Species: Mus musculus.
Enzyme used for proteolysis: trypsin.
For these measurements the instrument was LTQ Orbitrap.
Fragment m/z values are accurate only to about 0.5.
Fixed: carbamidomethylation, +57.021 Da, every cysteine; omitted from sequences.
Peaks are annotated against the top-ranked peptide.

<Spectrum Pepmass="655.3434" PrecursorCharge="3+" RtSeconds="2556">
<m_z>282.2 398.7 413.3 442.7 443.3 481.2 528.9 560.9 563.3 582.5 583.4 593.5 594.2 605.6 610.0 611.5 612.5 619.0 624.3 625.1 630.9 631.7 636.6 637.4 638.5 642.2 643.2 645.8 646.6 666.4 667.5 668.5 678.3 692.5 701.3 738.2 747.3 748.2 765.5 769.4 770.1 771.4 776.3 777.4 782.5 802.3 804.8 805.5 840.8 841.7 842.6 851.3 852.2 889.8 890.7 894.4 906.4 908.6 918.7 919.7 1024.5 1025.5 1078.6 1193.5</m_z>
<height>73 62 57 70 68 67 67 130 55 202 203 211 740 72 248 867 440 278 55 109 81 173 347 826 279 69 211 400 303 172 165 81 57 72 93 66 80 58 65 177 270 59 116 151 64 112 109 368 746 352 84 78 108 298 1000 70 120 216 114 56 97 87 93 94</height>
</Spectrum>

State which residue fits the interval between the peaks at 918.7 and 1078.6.
The difference is 159.9, which corresponds to cysteine (C) with carbamidomethylation, residue mass 160.0.

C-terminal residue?
The residue is lysine (K).

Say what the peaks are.
282.2 y2; 637.4 y5; 771.4 y6; 636.6 y10²⁺; 701.3 y11²⁺; 770.1 y12²⁺; 840.8 y14²⁺; 890.7 y15²⁺; 594.2 y15³⁺; 631.7 y16³⁺; 563.3 b6; 918.7 b9; 1078.6 b10; 1193.5 b11; 777.4 b14²⁺; 906.4 b16²⁺; 805.5 y13²⁺ or b8; 638.5 y5 isotope; 919.7 b9 isotope

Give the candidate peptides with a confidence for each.
ALVAAHELLCDK(+6)PEEEK(+6) - firm